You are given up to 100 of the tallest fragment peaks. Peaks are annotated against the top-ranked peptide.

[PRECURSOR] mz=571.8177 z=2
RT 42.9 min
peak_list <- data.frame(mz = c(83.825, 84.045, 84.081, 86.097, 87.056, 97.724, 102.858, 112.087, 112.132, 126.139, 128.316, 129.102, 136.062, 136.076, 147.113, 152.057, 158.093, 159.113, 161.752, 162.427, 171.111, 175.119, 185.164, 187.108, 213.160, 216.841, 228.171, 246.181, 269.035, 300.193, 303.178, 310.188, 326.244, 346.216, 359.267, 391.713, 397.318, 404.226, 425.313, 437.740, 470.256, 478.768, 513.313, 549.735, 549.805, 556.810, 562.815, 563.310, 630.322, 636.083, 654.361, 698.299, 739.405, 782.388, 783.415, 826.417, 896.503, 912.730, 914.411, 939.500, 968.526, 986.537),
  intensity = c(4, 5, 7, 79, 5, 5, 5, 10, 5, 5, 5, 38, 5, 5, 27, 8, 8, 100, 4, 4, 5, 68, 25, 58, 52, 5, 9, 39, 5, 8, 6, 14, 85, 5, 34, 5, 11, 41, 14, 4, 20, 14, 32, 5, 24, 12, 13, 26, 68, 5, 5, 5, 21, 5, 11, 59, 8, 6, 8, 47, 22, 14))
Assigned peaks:
imm E-H2O	84.045
imm L/I	86.097
imm R-NH3	112.087
y1-NH3	158.093
a2	159.113
internal IG	171.111
y1	175.119
internal VI-CO	185.164
b2	187.108
internal VI	213.160
b3	300.193
y2	303.178
y3	404.226
y8-NH3++	470.256
y8++	478.768
b5	513.313
parent-H2O++	562.815
parent-NH3++	563.310
y5	630.322
b7	739.405
y7-NH3	826.417
y8-NH3	939.500
b9	968.526
Best hit: SVIGRPETQR (firm)
Modifications: none
Theoretical neutral mass: 1141.6204 Da
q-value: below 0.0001
Source protein: Large ribosomal subunit protein uL30 (rpmD, P0A0F9)
Precursor neutral mass: 1141.621 Da
Order not shown by the fragments: S1-V2, G4-R5, P6-E7

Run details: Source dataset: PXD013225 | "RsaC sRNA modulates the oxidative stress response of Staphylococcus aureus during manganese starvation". Species of origin: Staphylococcus aureus. Proteolytic enzyme: trypsin.